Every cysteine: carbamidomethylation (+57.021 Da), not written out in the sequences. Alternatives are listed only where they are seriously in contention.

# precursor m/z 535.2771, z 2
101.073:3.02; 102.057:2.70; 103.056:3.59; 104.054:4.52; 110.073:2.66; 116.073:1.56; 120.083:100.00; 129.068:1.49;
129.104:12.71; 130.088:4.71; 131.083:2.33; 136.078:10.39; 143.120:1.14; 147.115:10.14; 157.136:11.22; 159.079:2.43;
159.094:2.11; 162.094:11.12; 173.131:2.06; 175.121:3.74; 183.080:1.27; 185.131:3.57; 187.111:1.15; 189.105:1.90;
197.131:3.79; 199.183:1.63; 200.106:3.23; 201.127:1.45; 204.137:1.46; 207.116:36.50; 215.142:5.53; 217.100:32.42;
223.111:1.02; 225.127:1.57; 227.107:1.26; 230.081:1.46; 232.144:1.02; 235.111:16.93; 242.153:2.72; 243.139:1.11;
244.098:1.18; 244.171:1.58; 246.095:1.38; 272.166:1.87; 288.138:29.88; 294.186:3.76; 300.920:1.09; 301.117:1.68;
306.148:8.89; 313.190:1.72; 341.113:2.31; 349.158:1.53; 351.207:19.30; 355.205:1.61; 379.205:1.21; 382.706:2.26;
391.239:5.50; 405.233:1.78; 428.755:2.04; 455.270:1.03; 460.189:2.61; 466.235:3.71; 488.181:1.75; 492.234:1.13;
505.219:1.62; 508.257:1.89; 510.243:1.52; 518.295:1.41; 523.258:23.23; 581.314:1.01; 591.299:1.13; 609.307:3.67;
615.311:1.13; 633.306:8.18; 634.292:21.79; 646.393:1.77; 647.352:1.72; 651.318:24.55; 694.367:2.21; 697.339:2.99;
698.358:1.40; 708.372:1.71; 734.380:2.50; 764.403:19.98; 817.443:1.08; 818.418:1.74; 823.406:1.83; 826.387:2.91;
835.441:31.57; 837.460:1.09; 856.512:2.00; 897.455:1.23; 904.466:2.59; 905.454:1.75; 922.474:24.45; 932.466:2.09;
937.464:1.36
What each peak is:
101.073: Q immonium
120.083: F immonium
129.104: y1-H2O
130.088: y1-NH3
131.083: internal SA-CO
147.115: y1
157.136: internal AI-CO
159.079: internal SA
185.131: internal AI
207.116: a2
217.100: b2-H2O
230.081: internal GDG
235.111: b2
242.153: internal IQ
272.166: internal SAI
288.138: b3-H2O
294.186: y2
301.117: internal QGD
306.148: b3
313.190: internal AIQ
351.207: y3
382.706: y7 2+
466.235: y4
523.258: y5
633.306: y6-H2O
634.292: y6-NH3
651.318: y6
764.403: y7
818.418: y8-NH3
835.441: y8
904.466: y9-H2O
905.454: y9-NH3
922.474: y9
Top candidate: FSAIQGDGFK
Est. probability: 99%
Next best: none close
Formula: C49H72N12O15
Theoretical neutral mass: 1068.5240 Da
Explained intensity: 77%
Termini: one end was not made by the enzyme

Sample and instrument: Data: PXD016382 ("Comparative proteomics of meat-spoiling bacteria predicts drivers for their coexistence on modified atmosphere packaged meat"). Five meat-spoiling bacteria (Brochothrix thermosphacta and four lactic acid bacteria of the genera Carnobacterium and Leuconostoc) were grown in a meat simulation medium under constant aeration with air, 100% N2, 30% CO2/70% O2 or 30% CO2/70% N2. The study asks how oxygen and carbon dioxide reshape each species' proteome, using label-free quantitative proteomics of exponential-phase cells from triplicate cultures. Recorded for this sample: material: bacterial cells; medium: meat simulation medium; time: exponential growth phase. Digestion of the proteins employed trypsin. How were the spectra acquired? On Q Exactive HF-X, using HCD.